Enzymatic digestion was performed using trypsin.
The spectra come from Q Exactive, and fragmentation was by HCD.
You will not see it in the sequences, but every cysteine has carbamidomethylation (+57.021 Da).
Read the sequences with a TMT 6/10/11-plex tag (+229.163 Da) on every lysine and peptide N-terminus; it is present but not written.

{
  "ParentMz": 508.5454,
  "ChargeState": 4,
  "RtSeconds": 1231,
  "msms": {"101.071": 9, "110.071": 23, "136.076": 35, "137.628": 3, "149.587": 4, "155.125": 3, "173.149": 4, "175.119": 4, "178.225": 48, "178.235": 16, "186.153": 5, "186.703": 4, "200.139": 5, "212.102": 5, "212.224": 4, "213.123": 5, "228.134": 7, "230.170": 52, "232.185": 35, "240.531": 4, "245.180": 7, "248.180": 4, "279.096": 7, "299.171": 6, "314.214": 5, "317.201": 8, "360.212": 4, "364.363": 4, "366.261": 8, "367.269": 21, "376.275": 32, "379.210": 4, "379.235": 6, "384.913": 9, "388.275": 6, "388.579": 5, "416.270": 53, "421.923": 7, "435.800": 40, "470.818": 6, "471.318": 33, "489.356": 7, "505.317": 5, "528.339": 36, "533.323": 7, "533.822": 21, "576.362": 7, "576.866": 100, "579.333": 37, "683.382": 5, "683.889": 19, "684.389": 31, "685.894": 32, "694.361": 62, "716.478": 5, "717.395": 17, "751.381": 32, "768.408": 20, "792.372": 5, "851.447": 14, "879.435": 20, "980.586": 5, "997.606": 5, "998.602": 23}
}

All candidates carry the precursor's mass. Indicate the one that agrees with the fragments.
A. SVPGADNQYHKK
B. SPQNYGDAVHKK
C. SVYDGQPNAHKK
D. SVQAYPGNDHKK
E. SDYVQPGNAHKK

C

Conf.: 0.99
Fragment matches: 376.275 (y_1); 367.269 (y_2^2+); 245.180 (y_2^3+); 435.800 (y_3^2+); 471.318 (y_4^2+); 528.339 (y_5^2+); 576.866 (y_6^2+); 384.913 (y_6^3+); 317.201 (b_1); 416.270 (b_2); 579.333 (b_3); 694.361 (b_4); 751.381 (b_5); 879.435 (b_6); 388.275 (a_2); 851.447 (a_6); 212.102 (internal PN); 279.096 (internal YD); 101.071 (Q immonium); 110.071 (H immonium); 136.076 (Y immonium); 230.170 (tag ion)